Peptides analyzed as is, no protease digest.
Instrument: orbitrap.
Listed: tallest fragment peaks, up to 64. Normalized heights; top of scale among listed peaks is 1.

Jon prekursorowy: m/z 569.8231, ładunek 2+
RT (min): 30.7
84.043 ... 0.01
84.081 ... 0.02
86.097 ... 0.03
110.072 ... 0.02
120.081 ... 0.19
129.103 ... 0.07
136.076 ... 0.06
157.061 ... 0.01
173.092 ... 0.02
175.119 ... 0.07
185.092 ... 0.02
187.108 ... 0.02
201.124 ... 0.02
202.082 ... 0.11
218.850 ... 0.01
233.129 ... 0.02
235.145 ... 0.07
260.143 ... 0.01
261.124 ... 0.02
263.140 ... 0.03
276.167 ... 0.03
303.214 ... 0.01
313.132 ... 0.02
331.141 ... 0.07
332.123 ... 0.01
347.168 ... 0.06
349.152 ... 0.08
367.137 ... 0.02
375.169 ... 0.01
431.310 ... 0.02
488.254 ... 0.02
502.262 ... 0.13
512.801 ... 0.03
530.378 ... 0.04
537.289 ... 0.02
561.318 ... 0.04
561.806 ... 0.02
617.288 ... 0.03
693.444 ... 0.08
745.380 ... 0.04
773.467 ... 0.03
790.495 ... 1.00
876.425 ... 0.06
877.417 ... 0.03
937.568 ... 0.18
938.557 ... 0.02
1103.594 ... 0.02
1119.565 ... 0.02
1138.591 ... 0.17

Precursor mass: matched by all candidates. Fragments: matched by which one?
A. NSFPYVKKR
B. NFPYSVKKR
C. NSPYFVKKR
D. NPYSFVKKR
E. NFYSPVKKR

A - NSFPYVKKR. b and y ions matched to peaks: 10 for A, 5 for B, 7 for C, 6 for D and 5 for E.

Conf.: 0.99
Annotated peaks:
84.081	immonium K-NH3
120.081	immonium F
136.076	immonium Y
175.119	y1
202.082	b2
233.129	int PY-CO
235.145	int YV-CO
261.124	int PY
263.140	int YV
303.214	y2
331.141	b3-H2O
332.123	b3-NH3
349.152	b3
431.310	y3
512.801	y8++
530.378	y4
693.444	y5
773.467	y6-NH3
790.495	y6
937.568	y7